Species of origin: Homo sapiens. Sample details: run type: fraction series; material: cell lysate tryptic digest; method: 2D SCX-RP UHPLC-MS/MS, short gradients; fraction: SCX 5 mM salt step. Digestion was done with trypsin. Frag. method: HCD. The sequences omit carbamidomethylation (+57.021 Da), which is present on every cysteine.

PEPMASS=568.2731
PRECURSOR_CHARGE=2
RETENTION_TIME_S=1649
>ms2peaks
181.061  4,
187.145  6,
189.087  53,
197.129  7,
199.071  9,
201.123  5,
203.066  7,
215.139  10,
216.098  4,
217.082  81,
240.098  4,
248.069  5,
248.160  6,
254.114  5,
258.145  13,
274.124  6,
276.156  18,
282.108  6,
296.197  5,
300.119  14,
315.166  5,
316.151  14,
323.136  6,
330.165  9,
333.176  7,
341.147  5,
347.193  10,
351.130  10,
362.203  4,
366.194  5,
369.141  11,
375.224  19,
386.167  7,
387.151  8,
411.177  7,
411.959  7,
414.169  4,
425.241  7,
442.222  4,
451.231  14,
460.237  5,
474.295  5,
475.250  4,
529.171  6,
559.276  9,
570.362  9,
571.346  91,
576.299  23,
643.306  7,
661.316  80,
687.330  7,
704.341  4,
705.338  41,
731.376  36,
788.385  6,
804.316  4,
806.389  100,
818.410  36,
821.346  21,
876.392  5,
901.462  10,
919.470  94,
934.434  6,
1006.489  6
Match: ESTSCPVVQ(+0.98)K
Match confidence: 99%
Chemical formula: C46H78N12O19S; Mass error: +7.9 ppm; Taxon: Homo sapiens; Order not shown by the fragments: Q9-K10
Matched peaks: 276.156 [y2], 375.224 [y3], 474.295 [y4], 571.346 [y5], 731.376 [y6], 366.194 [y6^2+], 818.410 [y7], 460.237 [y8^2+], 1006.489 [y9], 217.082 [b2], 258.145 [y2-18], 451.231 [y8-18^2+], 199.071 [b2-18], 300.119 [b3-18], 387.151 [b4-18], 189.087 [a2], 197.129 [internal-PV], 248.069 [internal-SC], 296.197 [internal-PVV], 425.241 [internal-PVVQ(+0.98)]